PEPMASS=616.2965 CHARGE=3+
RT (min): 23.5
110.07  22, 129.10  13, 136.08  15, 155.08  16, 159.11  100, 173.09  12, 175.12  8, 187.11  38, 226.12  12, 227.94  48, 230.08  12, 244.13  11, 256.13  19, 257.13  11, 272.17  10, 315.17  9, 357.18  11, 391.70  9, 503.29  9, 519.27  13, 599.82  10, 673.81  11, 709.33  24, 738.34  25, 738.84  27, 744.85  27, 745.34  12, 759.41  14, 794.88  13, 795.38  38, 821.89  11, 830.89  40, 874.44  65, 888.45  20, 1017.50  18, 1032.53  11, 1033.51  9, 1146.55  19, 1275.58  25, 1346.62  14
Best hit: SVATAAAEEEEQQAREK
Conf.: 99%
Modifications: none | Chemical formula: C74H123N23O32 | Calculated monoisotopic mass: 1845.8704 Da | Explained intensity: 59% | Backbone bonds with an ion: 11 of 16 | From protein: Large neutral amino acids transporter small subunit 1 (Slc7a5, A0AAX6P3D9) | Location: 10-26
Peaks accounted for:
  503.29 y4
  759.41 y6
  888.45 y7
  1017.50 y8
  1146.55 y9
  1275.58 y10
  1346.62 y11
  673.81 y11++
  709.33 y12++
  744.85 y13++
  795.38 y14++
  830.89 y15++
  187.11 b2
  129.10 y1-H2O
  821.89 y15-H2O++
  159.11 a2
  155.08 int(AT-H2O)
  173.09 int(AT)
  226.12 int(ATA-H2O)
  244.13 int(ATA)
  257.13 int(QQ)
  315.17 int(ATAA)

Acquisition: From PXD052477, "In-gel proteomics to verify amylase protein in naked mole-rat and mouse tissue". Organisms in this study: Mus musculus and Heterocephalus glaber. Conditions of this sample: extract: in-gel tryptic digest. Digestion: trypsin. Recorded with HCD fragmentation (instrument: Orbitrap Exploris 480).